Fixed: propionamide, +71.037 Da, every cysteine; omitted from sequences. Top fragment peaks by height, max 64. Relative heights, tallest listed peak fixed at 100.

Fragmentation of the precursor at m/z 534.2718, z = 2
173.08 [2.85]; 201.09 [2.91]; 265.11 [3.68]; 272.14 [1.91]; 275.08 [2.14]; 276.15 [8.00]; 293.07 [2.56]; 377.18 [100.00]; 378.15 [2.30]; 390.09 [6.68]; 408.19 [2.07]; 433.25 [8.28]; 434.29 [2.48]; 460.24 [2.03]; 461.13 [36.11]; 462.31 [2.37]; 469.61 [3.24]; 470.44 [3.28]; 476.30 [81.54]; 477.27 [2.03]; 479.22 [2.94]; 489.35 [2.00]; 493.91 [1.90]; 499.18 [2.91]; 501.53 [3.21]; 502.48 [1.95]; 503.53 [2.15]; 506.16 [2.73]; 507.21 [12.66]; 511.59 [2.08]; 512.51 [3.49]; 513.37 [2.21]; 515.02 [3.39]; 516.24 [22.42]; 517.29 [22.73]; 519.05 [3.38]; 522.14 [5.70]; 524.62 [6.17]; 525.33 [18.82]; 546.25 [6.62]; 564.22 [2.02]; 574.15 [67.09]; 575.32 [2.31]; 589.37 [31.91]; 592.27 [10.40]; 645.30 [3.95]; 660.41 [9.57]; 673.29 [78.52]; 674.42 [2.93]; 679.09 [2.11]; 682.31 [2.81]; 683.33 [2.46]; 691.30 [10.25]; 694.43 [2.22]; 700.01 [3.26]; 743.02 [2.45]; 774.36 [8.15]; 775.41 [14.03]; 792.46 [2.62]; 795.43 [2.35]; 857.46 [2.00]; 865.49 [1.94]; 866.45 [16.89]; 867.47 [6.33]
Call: EYDALVTTR (confidence 0.99)
Modifications: none | Elemental formula: C46H74N12O17 | Explained intensity: 74% | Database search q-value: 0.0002 | Precursor neutral mass: 1066.529 Da | Residues whose order the peaks leave open: E1-Y2, T8-R9
Peak annotations:
276.15: y2+
377.18: y3+
476.30: y4+
589.37: y5+
660.41: y6+
775.41: y7+
293.07: b2+
408.19: b3+
479.22: b4+
592.27: b5+
691.30: b6+
792.46: b7+
275.08: b2-H2O+
390.09: b3-H2O+
461.13: b4-H2O+
574.15: b5-H2O+
673.29: b6-H2O+
774.36: b7-H2O+
265.11: a2+
564.22: a5+
525.33: precursor-H2O++
378.15: y3+ 13C
462.31: b4-H2O+ 13C
477.27: y4+ 13C
575.32: b5-H2O+ 13C
674.42: b6-H2O+ 13C

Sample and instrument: Conditions of this sample: run type: fraction series; organism: Methanosaeta and Candidatus Velamenicoccus archaeovorus (enrichment culture); material: cells; medium: methanogenic medium with limonene as carbon source; extract: 10 000 S pellet (10kS cells); fraction: gel slice 02. The protease used was trypsin. Mass spectrometer: LTQ Orbitrap Velos. Fragmentation method: CID. Low-resolution MS/MS; allow 0.5 m/z on fragment masses.